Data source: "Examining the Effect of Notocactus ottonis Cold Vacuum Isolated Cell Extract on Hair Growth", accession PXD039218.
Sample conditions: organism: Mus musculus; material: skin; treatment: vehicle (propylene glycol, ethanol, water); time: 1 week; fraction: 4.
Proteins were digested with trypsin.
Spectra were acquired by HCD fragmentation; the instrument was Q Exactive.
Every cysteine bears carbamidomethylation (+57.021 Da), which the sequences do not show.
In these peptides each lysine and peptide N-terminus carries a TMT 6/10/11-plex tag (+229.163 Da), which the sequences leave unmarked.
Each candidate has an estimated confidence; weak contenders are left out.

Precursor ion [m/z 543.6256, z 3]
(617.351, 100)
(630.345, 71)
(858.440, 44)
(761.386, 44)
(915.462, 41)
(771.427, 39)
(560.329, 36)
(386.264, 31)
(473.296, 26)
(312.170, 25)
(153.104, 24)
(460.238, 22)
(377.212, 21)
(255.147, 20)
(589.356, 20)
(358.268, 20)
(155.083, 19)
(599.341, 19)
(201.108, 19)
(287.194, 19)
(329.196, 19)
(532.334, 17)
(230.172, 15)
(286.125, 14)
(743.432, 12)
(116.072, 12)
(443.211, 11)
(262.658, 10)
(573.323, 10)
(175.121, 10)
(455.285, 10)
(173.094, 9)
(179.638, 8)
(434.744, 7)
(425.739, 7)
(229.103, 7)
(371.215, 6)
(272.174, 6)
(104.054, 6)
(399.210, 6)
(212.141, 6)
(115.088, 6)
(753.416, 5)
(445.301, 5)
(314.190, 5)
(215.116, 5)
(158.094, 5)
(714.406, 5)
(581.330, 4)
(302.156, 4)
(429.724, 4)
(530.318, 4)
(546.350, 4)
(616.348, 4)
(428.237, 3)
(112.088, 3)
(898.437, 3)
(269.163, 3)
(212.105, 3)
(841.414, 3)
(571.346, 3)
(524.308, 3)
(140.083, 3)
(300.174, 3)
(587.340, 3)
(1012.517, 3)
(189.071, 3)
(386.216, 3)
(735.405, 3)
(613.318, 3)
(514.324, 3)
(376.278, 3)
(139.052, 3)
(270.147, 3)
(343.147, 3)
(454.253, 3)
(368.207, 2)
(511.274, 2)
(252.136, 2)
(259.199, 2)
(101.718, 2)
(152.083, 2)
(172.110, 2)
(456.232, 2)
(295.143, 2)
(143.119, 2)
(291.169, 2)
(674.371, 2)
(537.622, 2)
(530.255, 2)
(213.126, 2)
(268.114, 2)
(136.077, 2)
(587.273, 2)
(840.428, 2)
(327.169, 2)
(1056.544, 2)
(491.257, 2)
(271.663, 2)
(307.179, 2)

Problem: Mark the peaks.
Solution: 175.121 (y1 +R); 272.174 (y2 +P); 329.196 (y3 +G); 460.238 (y4 +M); 573.323 (y5 +L); 630.345 (y6 +G); 761.386 (y7 +M); 858.440 (y8 +P); 429.724 (y8^2+); 915.462 (y9 +G); 1012.517 (y10 +P); 287.194 (b1 +G); 386.264 (b2 +V); 473.296 (b3 +S); 560.329 (b4 +S); 617.351 (b5 +G); 714.406 (b6 +P); 771.427 (b7 +G); 1056.544 (b10 +PMG); 158.094 (y1-17); 255.147 (y2-17); 312.170 (y3-17); 443.211 (y4-17); 613.318 (y6-17); 841.414 (y8-17); 898.437 (y9-17); 455.285 (b3-18); 599.341 (b5-18); 753.416 (b7-18); 259.199 (a1); 358.268 (a2); 445.301 (a3); 532.334 (a4); 589.356 (a5); 743.432 (a7); 537.622 (precursor-18^3+); 155.083 (int GP); 189.071 (int MG); 201.108 (int PM-28); 212.105 (int GPG); 229.103 (int PM); 252.136 (int PGP); 286.125 (int GPM); 302.156 (int MGL); 343.147 (int GPMG); 399.210 (int PMGL); 530.255 (int PMGLM); 587.273 (int PMGLMG); 104.054 (imm. M); 112.088 (imm. R-17); 230.172 (cleaved tag)

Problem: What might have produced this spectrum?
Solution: GVSSGPGPMGLMGPR
Assignment confidence: secure
Not ruled out: none close

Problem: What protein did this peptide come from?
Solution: Collagen alpha-2(I) chain (Col1a2, Q01149, Mus musculus), residues 91 to 105.

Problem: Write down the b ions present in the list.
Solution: b1, b2, b3, b4, b5, b6, b7 and b10.

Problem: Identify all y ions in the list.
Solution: y1, y2, y3, y4, y5, y6, y7, y8, y9 and y10.

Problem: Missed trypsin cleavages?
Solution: The peptide contains none.